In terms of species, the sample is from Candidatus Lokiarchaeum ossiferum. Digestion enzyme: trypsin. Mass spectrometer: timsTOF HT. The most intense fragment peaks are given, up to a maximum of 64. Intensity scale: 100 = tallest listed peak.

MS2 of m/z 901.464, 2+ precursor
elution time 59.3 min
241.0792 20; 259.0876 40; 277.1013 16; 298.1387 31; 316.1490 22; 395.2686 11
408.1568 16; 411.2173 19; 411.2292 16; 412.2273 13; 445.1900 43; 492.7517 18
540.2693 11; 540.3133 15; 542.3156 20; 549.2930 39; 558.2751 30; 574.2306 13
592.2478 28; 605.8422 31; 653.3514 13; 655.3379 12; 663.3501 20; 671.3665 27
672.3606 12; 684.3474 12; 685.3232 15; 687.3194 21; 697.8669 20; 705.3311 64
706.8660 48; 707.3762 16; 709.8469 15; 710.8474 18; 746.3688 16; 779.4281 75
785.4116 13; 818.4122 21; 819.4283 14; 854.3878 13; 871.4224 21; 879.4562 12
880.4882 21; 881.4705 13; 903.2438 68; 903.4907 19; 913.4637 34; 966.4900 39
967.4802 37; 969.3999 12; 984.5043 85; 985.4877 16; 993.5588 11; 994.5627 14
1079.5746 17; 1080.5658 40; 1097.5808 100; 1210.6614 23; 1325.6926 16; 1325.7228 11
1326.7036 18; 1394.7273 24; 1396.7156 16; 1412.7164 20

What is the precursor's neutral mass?
Multiplying (m/z − 1.00728) by 2 gives a neutral mass of 1800.913 Da.

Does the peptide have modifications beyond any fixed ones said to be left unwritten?
None to report.

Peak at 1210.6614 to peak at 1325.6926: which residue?
The two peaks differ by 115.0312; this matches aspartate (D), residue mass 115.0269.

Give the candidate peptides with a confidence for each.
LLSVEENQALLDSLEE (near certain)

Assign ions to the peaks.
{"y2-H2O+": 259.0876, "y2+": 277.1013, "int. SVE-H2O": 298.1387, "int. SVE": 316.1490, "b4-H2O+": 395.2686, "int. SVEE": 445.1900, "b5+": 542.3156, "y5-H2O+": 574.2306, "y5+": 592.2478, "b6-H2O+": 653.3514, "b6+": 671.3665, "y6-H2O+": 687.3194, "y6+": 705.3311, "b7+": 785.4116, "y7+": 818.4122, "b8+": 913.4637, "b9-H2O+": 966.4900, "b9-NH3+": 967.4802, "b9+": 984.5043, "b10-H2O+": 1079.5746, "b10-NH3+": 1080.5658, "b10+": 1097.5808, "b11+": 1210.6614, "b12+": 1325.6926, "b12+ isotope": 1326.7036, "b13-H2O+": 1394.7273, "b13+": 1412.7164}

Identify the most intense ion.
Identity of m/z 1097.5808: b10+ - the first 10 residues (LLSVEENQAL), charge 1+.